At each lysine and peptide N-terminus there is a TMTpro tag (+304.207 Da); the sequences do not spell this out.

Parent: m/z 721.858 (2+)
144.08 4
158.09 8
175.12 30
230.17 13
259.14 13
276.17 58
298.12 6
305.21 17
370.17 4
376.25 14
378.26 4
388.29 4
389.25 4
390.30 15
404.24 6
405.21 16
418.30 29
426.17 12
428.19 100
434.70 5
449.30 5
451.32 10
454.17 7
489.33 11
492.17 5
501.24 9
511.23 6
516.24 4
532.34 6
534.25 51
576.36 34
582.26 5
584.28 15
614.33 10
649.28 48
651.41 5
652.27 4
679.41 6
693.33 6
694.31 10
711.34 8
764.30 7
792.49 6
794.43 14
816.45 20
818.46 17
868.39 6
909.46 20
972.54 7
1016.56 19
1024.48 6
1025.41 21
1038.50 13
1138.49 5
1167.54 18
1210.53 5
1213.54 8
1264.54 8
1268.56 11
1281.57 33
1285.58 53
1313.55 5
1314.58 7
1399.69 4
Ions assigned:
175.12	y1
276.17	y2
405.21	y3
534.25	y4
649.28	y5
764.30	y6
1025.41	y8
418.30	b1
489.33	b2
679.41	b3
794.43	b4
909.46	b5
1038.50	b6
1167.54	b7
158.09	y1-NH3
259.14	y2-NH3
516.24	y4-H2O
390.30	a1
651.41	a3
492.17	int(AW[Trp->Kynurenin]DD)
305.21	intact tag
Proposed peptides: {"IAW[Trp->Kynurenin]DDEETR": 0.90}
Intensity explained: 44%
Bonds covered: 8 of 8
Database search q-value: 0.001
Source protein: Propionyl-CoA carboxylase alpha chain, mitochondrial (Pcca, Q91ZA3)
Protein's organism: Mus musculus
Observed mass: 1441.701 Da
Residues the ladder does not order: none

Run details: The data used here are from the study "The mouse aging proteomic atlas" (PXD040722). The sample was obtained from Mus musculus. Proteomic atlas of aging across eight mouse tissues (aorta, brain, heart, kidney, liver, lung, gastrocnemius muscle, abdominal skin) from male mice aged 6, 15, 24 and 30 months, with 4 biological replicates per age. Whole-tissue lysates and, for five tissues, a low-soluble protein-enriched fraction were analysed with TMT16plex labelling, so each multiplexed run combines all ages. The sample: strain: C57BL/6J; genotype: wild type; mixed in run: ages 6, 15, 24 and 30 months. Digestion enzyme: trypsin. The mass spectrometer used for acquisition was Orbitrap Fusion Lumos.